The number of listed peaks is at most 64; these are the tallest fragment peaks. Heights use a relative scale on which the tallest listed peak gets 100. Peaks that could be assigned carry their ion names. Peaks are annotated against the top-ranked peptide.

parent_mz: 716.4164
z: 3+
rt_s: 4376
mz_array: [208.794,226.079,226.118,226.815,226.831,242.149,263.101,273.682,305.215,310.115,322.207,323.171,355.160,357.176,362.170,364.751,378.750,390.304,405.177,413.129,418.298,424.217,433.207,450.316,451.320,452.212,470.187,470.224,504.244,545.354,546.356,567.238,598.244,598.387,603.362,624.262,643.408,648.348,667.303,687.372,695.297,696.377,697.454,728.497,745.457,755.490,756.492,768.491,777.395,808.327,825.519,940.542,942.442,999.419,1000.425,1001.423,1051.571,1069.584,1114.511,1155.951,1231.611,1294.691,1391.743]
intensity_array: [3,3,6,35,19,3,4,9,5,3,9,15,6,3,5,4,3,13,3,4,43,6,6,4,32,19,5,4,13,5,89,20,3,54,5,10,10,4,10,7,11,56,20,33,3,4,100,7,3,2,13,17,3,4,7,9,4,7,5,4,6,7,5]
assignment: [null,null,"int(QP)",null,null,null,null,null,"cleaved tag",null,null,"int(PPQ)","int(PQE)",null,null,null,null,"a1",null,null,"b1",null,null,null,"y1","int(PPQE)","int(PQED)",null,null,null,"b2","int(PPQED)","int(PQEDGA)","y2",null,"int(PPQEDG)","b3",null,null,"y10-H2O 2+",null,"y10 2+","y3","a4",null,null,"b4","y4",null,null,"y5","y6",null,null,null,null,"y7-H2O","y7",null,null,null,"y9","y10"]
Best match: (tmtpro)-IQPLPPQEDGAVFK(tmtpro)
Confidence in the match: confident
Modified residues: a TMTpro tag on the N-terminus and a TMTpro tag on K14 | Theoretical neutral mass: 2146.2283 Da | Mass error: -0.4 ppm | Cleavages seen: 12 of 13 | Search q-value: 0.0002 | Precursor neutral mass: 2146.227 Da | Residues whose order the peaks leave open: P6-Q7

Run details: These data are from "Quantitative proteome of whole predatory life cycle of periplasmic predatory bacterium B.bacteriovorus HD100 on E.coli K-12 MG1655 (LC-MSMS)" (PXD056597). Derived from Bdellovibrio bacteriovorus HD100. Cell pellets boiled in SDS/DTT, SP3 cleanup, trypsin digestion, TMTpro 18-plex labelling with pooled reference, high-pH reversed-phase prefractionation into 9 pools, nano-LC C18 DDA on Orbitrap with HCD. Sample details: strain: HD100 and K-12 MG1655; material: cell pellet; genotype: wild type; medium: Ca/HEPES buffer. Proteins were proteolysed with trypsin. Mass spectrometer: Orbitrap Fusion Lumos.